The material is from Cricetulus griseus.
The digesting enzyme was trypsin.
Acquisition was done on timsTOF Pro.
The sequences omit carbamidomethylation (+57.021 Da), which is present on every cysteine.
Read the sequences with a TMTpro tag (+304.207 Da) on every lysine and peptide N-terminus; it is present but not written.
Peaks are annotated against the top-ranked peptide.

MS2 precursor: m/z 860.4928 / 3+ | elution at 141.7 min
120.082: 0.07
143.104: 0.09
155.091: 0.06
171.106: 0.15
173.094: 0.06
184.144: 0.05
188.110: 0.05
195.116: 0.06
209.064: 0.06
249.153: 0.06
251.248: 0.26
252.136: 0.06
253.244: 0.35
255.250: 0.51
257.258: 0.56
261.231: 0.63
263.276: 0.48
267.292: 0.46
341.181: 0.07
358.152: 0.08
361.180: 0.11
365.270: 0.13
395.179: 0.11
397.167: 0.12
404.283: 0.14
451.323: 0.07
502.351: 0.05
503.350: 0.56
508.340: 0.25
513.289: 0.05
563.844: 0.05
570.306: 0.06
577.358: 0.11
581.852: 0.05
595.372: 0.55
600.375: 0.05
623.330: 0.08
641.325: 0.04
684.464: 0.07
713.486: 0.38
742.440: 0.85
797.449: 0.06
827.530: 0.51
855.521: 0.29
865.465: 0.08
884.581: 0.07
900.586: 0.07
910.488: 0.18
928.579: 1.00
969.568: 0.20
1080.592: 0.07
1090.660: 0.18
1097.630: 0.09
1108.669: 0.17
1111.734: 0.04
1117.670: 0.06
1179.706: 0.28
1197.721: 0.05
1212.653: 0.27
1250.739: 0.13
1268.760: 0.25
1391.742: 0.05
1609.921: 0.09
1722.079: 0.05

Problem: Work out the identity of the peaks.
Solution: y(1) +K (451.32), y(2) +G (508.34), y(3) +S (595.37), y(4) +F (742.44), y(5) +L (855.52), y(6) +N (969.57), y(7) +Q (1097.63), y(8) +D (1212.65), b(1) +V (404.28), b(2) +V (503.35), b(4) +PI (713.49), b(5) +N (827.53), b(6) +T (928.58), b(9) +PTA (1197.72), b(10) +A (1268.76), y(3)-18 (577.36), y(7)-17 (1080.59), b(8)-18 (1108.67), b(9)-18 (1179.71), b(10)-18 (1250.74), a(6) (900.59), int. PTAA (341.18), imm(F) (120.08)

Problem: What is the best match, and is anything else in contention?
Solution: VVPINTPTAAVDQNLFSGK (near certain, 99%)